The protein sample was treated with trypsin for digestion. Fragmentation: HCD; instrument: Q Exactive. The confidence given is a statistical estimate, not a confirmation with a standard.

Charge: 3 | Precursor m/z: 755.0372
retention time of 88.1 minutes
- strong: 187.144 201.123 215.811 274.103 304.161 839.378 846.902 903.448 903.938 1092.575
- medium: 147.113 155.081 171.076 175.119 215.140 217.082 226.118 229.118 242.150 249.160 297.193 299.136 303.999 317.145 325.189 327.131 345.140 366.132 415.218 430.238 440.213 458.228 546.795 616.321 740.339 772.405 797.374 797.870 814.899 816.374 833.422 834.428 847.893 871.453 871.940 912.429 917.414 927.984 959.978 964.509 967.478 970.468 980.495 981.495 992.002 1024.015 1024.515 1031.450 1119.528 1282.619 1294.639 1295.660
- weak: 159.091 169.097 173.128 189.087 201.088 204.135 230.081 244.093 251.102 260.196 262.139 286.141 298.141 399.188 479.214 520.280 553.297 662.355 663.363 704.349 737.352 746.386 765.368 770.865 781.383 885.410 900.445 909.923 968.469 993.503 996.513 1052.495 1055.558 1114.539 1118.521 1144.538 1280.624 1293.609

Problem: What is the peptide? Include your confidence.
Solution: TDGALLVNAM[+15.9949]FFKPHWDER
Match confidence: almost certain
Other contenders: none close

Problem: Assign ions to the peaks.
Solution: {"W immonium": 159.091, "y1": 175.119, "a2": 189.087, "b2": 217.082, "int(GAL)": 242.150, "int(DGA)": 244.093, "b3": 274.103, "y2": 304.161, "a4": 317.145, "b4-H2O": 327.131, "b4": 345.140, "b5-H2O": 440.213, "b5": 458.228, "b6-H2O": 553.297, "b13-NH3++": 704.349, "y11++": 740.339, "y12-CH4SO++": 765.368, "y12++": 797.374, "y12++ M+1": 797.870, "y13-CH4SO++": 814.899, "y6": 839.378, "y13++": 846.902, "y14++": 903.448, "y15-CH4SO++": 927.984, "y15++": 959.978, "y7": 967.478, "y17++": 1024.015, "y17++ M+1": 1024.515, "y8": 1114.539}

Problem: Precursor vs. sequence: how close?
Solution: The error is +0.3 ppm, given a calculated m/z of 755.0370.